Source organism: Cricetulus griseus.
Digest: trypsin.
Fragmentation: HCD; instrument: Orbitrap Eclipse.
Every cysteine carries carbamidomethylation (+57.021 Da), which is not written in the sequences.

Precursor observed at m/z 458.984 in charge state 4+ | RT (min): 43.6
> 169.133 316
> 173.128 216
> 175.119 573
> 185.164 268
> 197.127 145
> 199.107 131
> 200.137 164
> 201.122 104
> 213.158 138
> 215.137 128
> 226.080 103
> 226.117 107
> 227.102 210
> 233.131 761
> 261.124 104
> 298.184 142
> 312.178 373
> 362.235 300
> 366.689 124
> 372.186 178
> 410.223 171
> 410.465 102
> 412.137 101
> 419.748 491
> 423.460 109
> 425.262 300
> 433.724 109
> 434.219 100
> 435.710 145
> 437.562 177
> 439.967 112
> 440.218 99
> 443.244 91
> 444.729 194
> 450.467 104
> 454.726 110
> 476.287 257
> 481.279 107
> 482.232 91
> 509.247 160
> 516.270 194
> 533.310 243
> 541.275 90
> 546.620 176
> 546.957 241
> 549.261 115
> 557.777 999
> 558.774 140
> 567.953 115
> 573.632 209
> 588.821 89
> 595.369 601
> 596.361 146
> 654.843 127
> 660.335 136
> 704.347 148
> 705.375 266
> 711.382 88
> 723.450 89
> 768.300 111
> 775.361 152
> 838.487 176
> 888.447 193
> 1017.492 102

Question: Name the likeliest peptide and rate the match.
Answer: NCHLNENIDKGLLHR, 0.99

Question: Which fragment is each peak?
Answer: y5 (595.369); y1 (175.119); y7(2+) (419.748); y2 (312.178); y3 (425.262); y6(2+) (362.235); y8(2+) (476.287); y9(2+) (533.310); y14(3+) (573.632); y7 (838.487); y5(2+) (298.184); y11(2+) (654.843); b6 (768.300); precursor-17(4+) (454.726); b3 (412.137); y10-18(2+) (588.821); y6 (723.450)

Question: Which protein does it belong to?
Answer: Isopentenyl-diphosphate Delta-isomerase 1 (Idi1, G3GR90), residues 96 to 110.

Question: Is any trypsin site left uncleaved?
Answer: 1 altogether: after K10.

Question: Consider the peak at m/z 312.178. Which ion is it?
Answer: The ion y2 accounts for m/z 312.178: the last 2 residues (HR), charge 1+.